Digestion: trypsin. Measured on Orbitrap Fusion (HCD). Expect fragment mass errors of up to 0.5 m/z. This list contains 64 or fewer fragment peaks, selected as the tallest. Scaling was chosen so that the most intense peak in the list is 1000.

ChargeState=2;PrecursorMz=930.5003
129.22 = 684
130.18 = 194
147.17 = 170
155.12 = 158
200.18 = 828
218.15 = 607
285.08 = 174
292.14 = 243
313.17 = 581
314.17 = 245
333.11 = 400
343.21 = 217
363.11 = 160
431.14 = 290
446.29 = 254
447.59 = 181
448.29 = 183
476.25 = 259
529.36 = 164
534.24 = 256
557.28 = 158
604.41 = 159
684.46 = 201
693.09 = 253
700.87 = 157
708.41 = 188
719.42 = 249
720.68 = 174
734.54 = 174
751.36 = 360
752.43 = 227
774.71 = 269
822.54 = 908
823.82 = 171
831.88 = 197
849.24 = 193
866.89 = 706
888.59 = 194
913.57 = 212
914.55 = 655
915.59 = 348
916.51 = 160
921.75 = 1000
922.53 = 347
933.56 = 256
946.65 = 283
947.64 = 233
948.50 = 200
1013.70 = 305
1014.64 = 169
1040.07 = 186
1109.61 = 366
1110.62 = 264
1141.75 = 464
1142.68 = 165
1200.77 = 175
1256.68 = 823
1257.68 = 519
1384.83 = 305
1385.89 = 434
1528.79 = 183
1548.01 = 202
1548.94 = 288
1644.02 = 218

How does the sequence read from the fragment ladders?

Precursor m/z = 930.5003, charge = 2+, neutral mass = 1858.986 Da.

From a start of water plus a proton (19.018), the y ions read from the C-terminal end:
y1 147.17: +128.15 = K/Q
y2 218.15: +70.98 = A
y3 333.11: +114.96 = D
y4 446.29: +113.18 = L/I
y 751.36: +305.07 = a gap of unknown composition
y 914.55: +163.19 = Y
y 1013.70: +99.15 = V
y 1141.75: +128.05 = K/Q
y 1256.68: +114.93 = D
y 1384.83: +128.15 = K/Q
y 1548.01: +163.18 = Y
Remaining mass between the last y ion and MH+: 311.98 = a gap consistent with R + R

b ions in order from the N-terminus, measured from a proton (1.007):
b 200.18: +199.17 = possibly A + K/Q (order not shown)
b 313.17: +112.99 = L/I
b 476.25: +163.08 = Y
b 719.42: +243.17 = possibly D + K/Q, or E + N, or G + W, or R + S (order not shown)
b 946.65: +227.23 = possibly A + R, or K/Q + V, or L/I + N (order not shown)
b 1109.61: +162.96 = Y

Result: [199.17 Da]LY(K/Q)D(K/Q)VY[305.07 Da]LDA(K/Q), incomplete where a mass is shown. L is written for L/I.

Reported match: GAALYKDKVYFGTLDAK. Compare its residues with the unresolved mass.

The gap of 199.17 is GAA, calculated 199.096.
The gap of 305.07 is FGT, calculated 305.138.
Peptide mass: 1858.983 Da (calculated).

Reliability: 0.99
Peak identities:
- 129.22: b2 or y1-H2O
- 147.17: y1
- 200.18: b3
- 218.15: y2
- 285.08: a4
- 313.17: b4
- 333.11: y3
- 446.29: y4
- 448.29: a5
- 476.25: b5
- 529.36: y5-H2O
- 604.41: b6 or y6
- 693.09: y12(2+)
- 719.42: b7
- 734.54: y7-NH3
- 751.36: y7
- 752.43: y7 isotope
- 774.71: y13(2+)
- 866.89: y15(2+)
- 914.55: y8
- 915.59: y8 isotope
- 921.75: parent-H2O(2+)
- 946.65: b9
- 1013.70: y9
- 1014.64: y9 isotope
- 1109.61: b10
- 1110.62: b10 isotope
- 1141.75: y10
- 1142.68: y10 isotope
- 1256.68: y11
- 1257.68: y11 isotope
- 1384.83: y12
- 1548.01: y13